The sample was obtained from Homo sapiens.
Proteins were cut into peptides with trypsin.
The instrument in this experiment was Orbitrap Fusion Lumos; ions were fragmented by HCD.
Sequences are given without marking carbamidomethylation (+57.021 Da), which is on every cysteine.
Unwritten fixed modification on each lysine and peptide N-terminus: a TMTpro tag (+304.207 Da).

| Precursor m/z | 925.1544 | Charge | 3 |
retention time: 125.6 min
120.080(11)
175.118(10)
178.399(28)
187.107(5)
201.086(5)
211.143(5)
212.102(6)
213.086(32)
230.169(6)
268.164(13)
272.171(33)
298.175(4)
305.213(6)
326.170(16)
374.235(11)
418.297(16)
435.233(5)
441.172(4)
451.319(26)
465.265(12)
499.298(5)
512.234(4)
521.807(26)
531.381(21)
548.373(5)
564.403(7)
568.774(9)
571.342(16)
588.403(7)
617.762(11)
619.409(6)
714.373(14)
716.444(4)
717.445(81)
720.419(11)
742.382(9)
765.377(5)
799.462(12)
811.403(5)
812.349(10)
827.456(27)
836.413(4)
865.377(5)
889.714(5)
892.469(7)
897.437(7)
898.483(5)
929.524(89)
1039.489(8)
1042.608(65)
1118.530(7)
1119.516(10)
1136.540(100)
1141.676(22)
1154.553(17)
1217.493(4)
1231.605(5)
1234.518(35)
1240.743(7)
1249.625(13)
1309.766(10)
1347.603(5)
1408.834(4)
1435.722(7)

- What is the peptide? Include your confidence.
  LIGEPDLVVSVIPNNS[Phospho]NENIPR
Match confidence: high

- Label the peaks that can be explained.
  - 175.118: y1
- 187.107: internal VS
- 211.143: internal IP
- 212.102: internal PN
- 213.086: internal PD
- 272.171: y2
- 305.213: whole tag
- 326.170: internal PDL
- 418.297: b1
- 499.298: y4
- 531.381: b2
- 568.774: y10-H3PO4++
- 588.403: b3
- 617.762: y10++
- 717.445: b4
- 742.382: y6
- 811.403: y7-H3PO4
- 929.524: b6
- 1039.489: y9-H3PO4
- 1042.608: b7
- 1136.540: y10-H3PO4
- 1141.676: b8
- 1217.493: y10-NH3
- 1234.518: y10
- 1240.743: b9
- 1249.625: y11-H3PO4
- 1309.766: b10-H2O
- 1347.603: y11
- 1408.834: b11-H2O
- 1435.722: y13-H3PO4

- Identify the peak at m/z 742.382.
  m/z 742.382 is identified as y6, representing the last 6 residues (NENIPR), charge 1+.

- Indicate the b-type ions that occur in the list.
  b1, b2, b3, b4, b6, b7, b8 and b9.

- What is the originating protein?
  RecQ-mediated genome instability protein 1 (RMI1, Q9H9A7), residues 210 to 231.

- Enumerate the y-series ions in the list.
  y1, y2, y4, y6, y10 and y11.